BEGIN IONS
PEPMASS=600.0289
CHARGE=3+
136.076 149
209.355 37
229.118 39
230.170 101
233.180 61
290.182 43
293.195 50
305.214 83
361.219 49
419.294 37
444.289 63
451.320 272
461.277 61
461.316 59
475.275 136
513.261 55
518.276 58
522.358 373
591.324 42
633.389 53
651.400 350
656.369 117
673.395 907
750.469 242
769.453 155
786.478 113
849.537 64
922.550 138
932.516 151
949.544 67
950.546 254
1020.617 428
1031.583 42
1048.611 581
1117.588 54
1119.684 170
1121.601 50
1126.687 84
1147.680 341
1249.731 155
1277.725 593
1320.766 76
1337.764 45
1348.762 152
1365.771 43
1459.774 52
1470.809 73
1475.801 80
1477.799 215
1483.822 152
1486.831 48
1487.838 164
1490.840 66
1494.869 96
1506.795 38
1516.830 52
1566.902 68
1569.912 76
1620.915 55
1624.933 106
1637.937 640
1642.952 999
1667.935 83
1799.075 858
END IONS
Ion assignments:
- y1 +K(tmtpro), 451.320
- y2 +A, 522.358
- y3 +E, 651.400
- y4 +V, 750.469
- y5 +V, 849.537
- y9, 1337.764
- b1 +(tmtpro)-R, 461.316
- b3 +PD, 673.395
- b4 +L, 786.478
- b5 +Y, 949.544
- b5++, 475.275
- b6 +V, 1048.611
- b7 +V, 1147.680
- y3-H2O, 633.389
- b3-NH3, 656.369
- b4-NH3, 769.453
- b5-NH3, 932.516
- b6-NH3, 1031.583
- a6, 1020.617
- a7, 1119.684
- imm(Y), 136.076
- intact tag, 305.214
Match: (tmtpro)-RPDLYVVEAK(tmtpro) (prob. 0.99)
Modifications: a TMTpro tag on the N-terminus and a TMTpro tag on K10
Elemental formula: C70[13C]14H138N16[15N]4O22
Precursor mass error: +0.2 ppm
Explained intensity: 44%
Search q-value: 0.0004

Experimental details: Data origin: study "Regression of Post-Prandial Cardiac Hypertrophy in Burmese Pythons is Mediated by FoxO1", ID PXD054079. The origin of the sample is Python bivittatus. Recorded for this sample: material: heart ventricle tissue; mixed: pooled feeding timepoints (TMT multiplex). Proteins were digested with trypsin. The measurements were made on Q Exactive HF-X. Multiply charged fragments may be listed at their singly charged m/z, since the data were charge-deconvoluted.